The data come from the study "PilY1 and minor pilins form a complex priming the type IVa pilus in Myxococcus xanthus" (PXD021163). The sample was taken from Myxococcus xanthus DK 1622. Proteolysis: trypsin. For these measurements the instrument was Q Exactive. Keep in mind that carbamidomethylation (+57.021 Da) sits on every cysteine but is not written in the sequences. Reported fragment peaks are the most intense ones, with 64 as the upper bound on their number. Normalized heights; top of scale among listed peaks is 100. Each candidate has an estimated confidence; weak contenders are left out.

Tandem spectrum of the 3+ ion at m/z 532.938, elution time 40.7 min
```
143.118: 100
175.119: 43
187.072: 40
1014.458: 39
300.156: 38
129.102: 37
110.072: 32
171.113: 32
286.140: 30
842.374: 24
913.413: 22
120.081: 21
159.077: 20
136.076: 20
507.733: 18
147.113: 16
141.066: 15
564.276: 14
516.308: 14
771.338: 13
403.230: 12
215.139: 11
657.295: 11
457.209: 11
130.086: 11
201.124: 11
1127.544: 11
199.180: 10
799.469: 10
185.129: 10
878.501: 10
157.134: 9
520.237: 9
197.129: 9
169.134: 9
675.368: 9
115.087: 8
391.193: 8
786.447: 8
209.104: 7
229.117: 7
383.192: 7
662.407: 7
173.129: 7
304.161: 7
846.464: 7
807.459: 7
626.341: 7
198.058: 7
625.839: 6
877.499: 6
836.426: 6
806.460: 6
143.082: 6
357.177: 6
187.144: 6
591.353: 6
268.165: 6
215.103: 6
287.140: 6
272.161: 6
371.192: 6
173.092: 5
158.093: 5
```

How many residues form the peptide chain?
The peptide is 15 residues long.

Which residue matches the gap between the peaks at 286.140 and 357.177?
The difference is 71.037, which corresponds to alanine (A), residue mass 71.037.

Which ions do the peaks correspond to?
y1 +R 175.119
y2 +E 304.161
y3 +S 391.193
y4 +E 520.237
y5 +H 657.295
y6 +N 771.338
y7 +A 842.374
y8 +A 913.413
y8^2 457.209
y9 +T 1014.458
y9^2 507.733
y10 +L 1127.544
y10^2 564.276
b2 +AV 171.113
b3 +D 286.140
b4 +A 357.177
y1-17 158.093
a2 143.118
AA-28 internal 115.087
AA internal 143.082
AL-28 internal 157.134
DA-28 internal 159.077
TA internal 173.092
AL internal 185.129
DA internal 187.072
LT-28 internal 187.144
LT-18 internal 197.129
VD internal 215.103
LT internal 215.139
DAL internal 300.156
immonium H 110.072

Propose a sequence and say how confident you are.
AVDALLTAANHESER
Confidence in the match: near certain, 99%

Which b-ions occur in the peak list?
b2, b3 and b4.

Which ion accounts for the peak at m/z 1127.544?
That's y10 at m/z 1127.544, in other words the last 10 residues (LTAANHESER), charge 1+.